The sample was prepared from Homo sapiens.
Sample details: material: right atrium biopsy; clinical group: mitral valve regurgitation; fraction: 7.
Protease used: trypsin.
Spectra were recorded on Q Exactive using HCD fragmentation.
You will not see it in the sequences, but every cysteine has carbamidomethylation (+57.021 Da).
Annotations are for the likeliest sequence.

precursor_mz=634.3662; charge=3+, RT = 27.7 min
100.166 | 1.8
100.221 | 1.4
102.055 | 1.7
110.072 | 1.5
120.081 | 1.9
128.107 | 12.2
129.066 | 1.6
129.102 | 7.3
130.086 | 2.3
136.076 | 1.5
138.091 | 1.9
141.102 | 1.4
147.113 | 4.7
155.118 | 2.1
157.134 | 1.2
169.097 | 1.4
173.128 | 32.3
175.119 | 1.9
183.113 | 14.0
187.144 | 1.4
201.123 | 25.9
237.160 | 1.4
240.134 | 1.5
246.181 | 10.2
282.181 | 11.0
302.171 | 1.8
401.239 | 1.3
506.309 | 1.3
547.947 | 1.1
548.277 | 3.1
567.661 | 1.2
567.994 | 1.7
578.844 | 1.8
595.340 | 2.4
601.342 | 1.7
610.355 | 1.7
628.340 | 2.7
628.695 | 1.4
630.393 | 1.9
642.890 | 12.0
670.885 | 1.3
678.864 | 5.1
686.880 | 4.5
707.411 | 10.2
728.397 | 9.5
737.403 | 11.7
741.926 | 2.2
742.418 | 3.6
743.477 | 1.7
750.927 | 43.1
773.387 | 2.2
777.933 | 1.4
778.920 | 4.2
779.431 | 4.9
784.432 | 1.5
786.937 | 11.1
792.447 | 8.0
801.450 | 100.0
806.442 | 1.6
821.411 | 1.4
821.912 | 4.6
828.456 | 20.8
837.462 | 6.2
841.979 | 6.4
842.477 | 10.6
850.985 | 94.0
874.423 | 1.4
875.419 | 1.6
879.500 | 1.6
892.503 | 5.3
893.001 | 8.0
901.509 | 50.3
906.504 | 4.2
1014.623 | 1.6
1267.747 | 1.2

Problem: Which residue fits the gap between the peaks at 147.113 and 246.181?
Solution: Here the gap is 99.068, a match for valine (V) with its residue mass of 99.068.

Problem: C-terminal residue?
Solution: K, that is, lysine.

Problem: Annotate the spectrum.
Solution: {"147.11": "y1 +K", "246.18": "y2 +V", "630.39": "y5 +IRD", "743.48": "y6 +I", "1014.62": "y9 +GTL", "642.89": "y12(2+) +GGR", "707.41": "y13(2+) +E", "750.93": "y14(2+) +S", "801.45": "y15(2+) +T", "850.99": "y16(2+) +V", "567.66": "y16(3+)", "901.51": "y17(2+) +T", "601.34": "y17(3+)", "201.12": "b2 +VT", "401.24": "b4 +VT", "828.46": "b16(2+)", "129.10": "y1-H2O", "130.09": "y1-NH3", "1267.75": "y12-NH3", "741.93": "y14-H2O(2+)", "742.42": "y14-NH3(2+)", "792.45": "y15-H2O(2+)", "841.98": "y16-H2O(2+)", "842.48": "y16-NH3(2+)", "892.50": "y17-H2O(2+)", "893.00": "y17-NH3(2+)", "183.11": "b2-H2O", "282.18": "b3-H2O", "173.13": "a2", "628.70": "precursor-NH3(3+)", "302.17": "int. TVT", "102.06": "immonium E", "567.99": "y16(3+) iso1"}

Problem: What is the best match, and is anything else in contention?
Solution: VTVTSEGGRGTLIIRDVK
Conf.: 0.99